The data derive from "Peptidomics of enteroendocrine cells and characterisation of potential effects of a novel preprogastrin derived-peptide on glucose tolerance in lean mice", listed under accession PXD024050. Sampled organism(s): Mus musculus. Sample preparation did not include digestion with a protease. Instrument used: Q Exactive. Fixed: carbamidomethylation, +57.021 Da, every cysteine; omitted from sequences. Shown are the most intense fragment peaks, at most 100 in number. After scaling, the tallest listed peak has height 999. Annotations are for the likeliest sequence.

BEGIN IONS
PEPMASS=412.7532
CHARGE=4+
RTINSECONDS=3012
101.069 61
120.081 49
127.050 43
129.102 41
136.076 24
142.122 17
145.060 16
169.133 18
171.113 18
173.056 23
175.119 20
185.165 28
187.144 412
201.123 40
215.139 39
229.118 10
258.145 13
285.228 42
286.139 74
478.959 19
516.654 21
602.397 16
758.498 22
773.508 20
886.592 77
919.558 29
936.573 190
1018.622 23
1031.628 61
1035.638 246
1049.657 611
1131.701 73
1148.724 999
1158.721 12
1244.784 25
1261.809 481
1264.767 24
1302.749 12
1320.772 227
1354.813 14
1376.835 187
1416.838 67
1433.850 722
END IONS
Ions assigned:
mz,ion
1148.724,y9
1433.850,y12
1049.657,y8
1261.809,y10
187.144,a2
1376.835,y11
886.592,y7
286.139,LGD internal
1131.701,y9-NH3
1416.838,y12-NH3
201.123,DI-CO internal
215.139,b2
1244.784,y10-NH3
136.076,imm(Y)
173.056,GD internal
758.498,y6
171.113,LG internal
602.397,y5
145.060,GD-CO internal
229.118,DI internal
Ranked matches: {"TLGDIVYKRVSKRI": 0.99}
Modified residues: none
Calculated monoisotopic mass: 1646.9832 Da
Intensity explained: 76%
Source protein: Fatty acid-binding protein, liver (Fabp1, P12710)
Observed mass: 1646.984 Da